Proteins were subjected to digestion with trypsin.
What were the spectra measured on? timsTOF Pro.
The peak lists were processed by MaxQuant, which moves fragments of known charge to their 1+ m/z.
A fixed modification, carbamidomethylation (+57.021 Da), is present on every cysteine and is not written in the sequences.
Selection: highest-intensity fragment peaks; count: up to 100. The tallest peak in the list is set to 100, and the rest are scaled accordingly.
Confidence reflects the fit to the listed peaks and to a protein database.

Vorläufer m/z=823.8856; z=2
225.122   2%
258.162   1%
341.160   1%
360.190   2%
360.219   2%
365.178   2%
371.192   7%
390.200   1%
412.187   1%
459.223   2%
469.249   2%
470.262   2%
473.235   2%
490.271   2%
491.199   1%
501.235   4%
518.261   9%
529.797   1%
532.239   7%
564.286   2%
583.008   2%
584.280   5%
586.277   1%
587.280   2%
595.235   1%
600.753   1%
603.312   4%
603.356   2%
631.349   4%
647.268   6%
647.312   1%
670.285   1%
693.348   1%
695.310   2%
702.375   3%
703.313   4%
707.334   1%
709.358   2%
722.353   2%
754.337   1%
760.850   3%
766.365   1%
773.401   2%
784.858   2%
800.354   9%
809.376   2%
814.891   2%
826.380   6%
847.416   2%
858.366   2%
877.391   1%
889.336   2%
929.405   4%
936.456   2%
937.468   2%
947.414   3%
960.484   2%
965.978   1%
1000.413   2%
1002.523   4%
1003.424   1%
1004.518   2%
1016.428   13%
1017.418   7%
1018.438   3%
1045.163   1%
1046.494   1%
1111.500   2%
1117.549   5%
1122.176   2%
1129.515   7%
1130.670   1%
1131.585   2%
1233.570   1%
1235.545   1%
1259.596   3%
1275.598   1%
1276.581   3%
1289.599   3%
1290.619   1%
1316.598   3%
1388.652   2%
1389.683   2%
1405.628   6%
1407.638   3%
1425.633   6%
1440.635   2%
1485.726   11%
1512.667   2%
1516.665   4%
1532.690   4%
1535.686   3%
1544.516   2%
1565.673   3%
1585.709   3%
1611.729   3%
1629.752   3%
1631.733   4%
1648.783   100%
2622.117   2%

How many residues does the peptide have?
Number of residues: 14.

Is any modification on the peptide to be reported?
Yes. What should be reported: deamidation on N10.

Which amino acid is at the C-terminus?
K = lysine.

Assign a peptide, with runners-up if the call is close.
IQEFLSESEN(+0.98)GQHK
Match probability: 98%

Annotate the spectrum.
225.122 -> b2-NH3 | 371.192 -> b3 | 390.200 -> internal EFL | 469.249 -> y4 | 501.235 -> b4-NH3 | 518.261 -> b4 | 584.280 -> y5 | 631.349 -> b5 | 695.310 -> y6-H2O | 703.313 -> y12 2+ | 800.354 -> y7 | 814.891 -> precursor-H2O 2+ | 847.416 -> b7 | 929.405 -> y8 | 1016.428 -> y9 | 1111.500 -> y10-H2O | 1129.515 -> y10 | 1235.545 -> b11 | 1276.581 -> y11 | 1405.628 -> y12 | 1516.665 -> y13-NH3